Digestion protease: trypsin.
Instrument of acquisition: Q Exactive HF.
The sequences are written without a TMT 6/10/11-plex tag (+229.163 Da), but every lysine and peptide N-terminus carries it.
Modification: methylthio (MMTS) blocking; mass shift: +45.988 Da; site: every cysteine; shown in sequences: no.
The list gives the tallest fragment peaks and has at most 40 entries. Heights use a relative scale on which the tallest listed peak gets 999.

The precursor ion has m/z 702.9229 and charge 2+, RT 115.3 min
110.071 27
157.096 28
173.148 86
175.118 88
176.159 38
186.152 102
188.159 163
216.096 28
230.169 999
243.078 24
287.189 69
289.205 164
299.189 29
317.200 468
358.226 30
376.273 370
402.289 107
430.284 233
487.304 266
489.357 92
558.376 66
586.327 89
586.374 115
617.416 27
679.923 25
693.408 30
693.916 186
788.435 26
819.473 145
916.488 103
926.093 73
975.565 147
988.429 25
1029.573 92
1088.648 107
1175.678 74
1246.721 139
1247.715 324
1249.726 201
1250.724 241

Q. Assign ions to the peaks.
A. 376.273 is y1 +K, 489.357 is y2 +I, 617.416 is y3 +Q, 819.473 is y5 +DS, 975.565 is y7 +GV, 1088.648 is y8 +L, 317.200 is b1 +S, 430.284 is b2 +L, 487.304 is b3 +G, 586.374 is b4 +V, 788.435 is b6 +DS, 916.488 is b7 +Q, 1029.573 is b8 +I, 289.205 is a1, 402.289 is a2, 558.376 is a4, 693.916 is prec-H2O²⁺, 157.096 is internal GV, 216.096 is internal SQ, 230.169 is whole tag

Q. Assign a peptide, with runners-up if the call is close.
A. SLGVDSQIK 0.99